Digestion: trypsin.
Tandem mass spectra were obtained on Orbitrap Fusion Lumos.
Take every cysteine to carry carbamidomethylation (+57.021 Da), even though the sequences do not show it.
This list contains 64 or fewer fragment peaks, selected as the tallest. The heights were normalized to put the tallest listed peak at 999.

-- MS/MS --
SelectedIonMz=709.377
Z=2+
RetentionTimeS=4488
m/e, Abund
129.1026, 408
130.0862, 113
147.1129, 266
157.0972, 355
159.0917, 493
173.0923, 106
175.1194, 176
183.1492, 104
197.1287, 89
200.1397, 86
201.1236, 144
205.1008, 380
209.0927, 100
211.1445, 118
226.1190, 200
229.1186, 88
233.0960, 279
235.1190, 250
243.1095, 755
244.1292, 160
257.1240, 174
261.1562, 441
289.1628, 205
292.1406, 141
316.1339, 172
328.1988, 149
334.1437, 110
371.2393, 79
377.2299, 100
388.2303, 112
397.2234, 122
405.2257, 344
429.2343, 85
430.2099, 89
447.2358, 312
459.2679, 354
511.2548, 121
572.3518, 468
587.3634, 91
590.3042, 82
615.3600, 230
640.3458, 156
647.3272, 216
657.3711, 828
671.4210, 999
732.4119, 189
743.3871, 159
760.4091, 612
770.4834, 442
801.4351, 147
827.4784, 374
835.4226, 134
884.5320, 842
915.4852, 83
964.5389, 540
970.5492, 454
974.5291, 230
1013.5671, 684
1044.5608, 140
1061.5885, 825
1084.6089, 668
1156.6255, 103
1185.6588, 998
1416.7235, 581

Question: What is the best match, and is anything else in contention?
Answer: {"TMTAENVVIAVGGR": "firm, 99%"}

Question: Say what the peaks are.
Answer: 671.4210: y7 | 1185.6588: y12 | 884.5320: y9 | 1013.5671: y10 | 1084.6089: y11 | 572.3518: y6 | 770.4834: y8 | 205.1008: a2 | 459.2679: y5 | 233.0960: b2 | 289.1628: y3 | 175.1194: y1 | 316.1339: b3-18 | 388.2303: y4 | 334.1437: b3

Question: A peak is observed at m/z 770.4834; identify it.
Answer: Ion y8 is the peak at m/z 770.4834: the last 8 residues (VVIAVGGR), charge 1+.

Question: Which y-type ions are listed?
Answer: y1, y3, y4, y5, y6, y7, y8, y9, y10, y11 and y12.

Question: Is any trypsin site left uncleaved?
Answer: No missed sites.

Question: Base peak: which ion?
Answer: At m/z 671.4210 the ion is y7, which denotes the last 7 residues (VIAVGGR), charge 1+.